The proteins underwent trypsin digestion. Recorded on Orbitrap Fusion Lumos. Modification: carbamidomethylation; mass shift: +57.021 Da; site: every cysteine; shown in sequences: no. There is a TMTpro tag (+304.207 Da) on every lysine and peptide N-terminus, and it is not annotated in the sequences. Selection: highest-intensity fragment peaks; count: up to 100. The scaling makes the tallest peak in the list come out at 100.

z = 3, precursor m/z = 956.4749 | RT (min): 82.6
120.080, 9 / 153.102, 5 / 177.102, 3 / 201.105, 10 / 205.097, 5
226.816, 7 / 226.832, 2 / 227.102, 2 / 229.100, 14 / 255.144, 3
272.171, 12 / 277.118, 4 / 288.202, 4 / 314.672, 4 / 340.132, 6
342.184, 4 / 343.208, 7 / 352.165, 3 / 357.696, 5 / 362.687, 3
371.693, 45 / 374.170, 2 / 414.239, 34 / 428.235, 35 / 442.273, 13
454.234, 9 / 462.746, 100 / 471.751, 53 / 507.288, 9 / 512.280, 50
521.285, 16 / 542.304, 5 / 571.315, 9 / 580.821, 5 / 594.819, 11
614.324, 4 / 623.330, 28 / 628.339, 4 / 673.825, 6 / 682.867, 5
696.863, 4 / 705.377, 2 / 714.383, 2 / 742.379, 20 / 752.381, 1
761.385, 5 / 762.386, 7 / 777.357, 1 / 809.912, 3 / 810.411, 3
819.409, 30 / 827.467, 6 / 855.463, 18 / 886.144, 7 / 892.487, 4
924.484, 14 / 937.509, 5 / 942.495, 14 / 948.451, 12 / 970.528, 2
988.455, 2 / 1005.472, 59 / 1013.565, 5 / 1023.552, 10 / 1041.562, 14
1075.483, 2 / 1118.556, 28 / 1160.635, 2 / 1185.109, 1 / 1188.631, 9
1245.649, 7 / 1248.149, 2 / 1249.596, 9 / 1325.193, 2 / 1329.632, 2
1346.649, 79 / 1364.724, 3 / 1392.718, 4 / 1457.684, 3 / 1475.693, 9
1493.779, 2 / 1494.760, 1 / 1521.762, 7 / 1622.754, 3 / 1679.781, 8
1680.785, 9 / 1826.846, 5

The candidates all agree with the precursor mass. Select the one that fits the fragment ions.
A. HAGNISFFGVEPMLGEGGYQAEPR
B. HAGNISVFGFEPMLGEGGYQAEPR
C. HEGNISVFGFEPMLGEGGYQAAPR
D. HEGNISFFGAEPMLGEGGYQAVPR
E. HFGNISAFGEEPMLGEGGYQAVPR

Answer: C
Totals of matched b and y ions: 2 for A, 3 for B, 36 for C, 12 for D and 3 for E.

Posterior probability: 99%
Matched peaks:
m/z 120.080: immonium F
m/z 177.102: FG-CO internal
m/z 201.105: PM-CO internal
m/z 205.097: FG internal
m/z 227.102: EP internal
m/z 229.100: PM internal
m/z 255.144: y2-NH3
m/z 272.171: y2
m/z 277.118: FE internal
m/z 314.672: b3(2+)
m/z 342.184: PML internal
m/z 343.208: y3
m/z 352.165: FGF internal
m/z 362.687: b4-H2O(2+)
m/z 371.693: b4(2+)
m/z 374.170: FEP internal
m/z 428.235: b5(2+)
m/z 442.273: b1
m/z 462.746: b6-H2O(2+)
m/z 471.751: b6(2+)
m/z 512.280: b7-H2O(2+)
m/z 521.285: b7(2+)
m/z 542.304: y5
m/z 571.315: b2
m/z 594.819: b8(2+)
m/z 614.324: b9-H2O(2+)
m/z 623.330: b9(2+)
m/z 628.339: b3
m/z 673.825: y13(2+)
m/z 696.863: b10(2+)
m/z 714.383: a4
m/z 742.379: b4
m/z 752.381: b11-H2O(2+)
m/z 761.385: b11(2+)
m/z 762.386: y7
m/z 809.912: b12(2+)
m/z 810.411: b12(2+) isotope
m/z 819.409: y8
m/z 827.467: a5
m/z 855.463: b5
m/z 924.484: b6-H2O
m/z 942.495: b6
m/z 948.451: y9
m/z 988.455: y10-NH3
m/z 1005.472: y10
m/z 1013.565: a7
m/z 1023.552: b7-H2O
m/z 1041.562: b7
m/z 1118.556: y11
m/z 1160.635: a8
m/z 1188.631: b8
m/z 1245.649: b9
m/z 1249.596: y12
m/z 1329.632: y13-NH3
m/z 1346.649: y13
m/z 1364.724: a10
m/z 1392.718: b10
m/z 1457.684: y14-H2O
m/z 1475.693: y14
m/z 1521.762: b11
m/z 1622.754: y15
m/z 1679.781: y16
m/z 1680.785: y16 isotope
m/z 1826.846: y17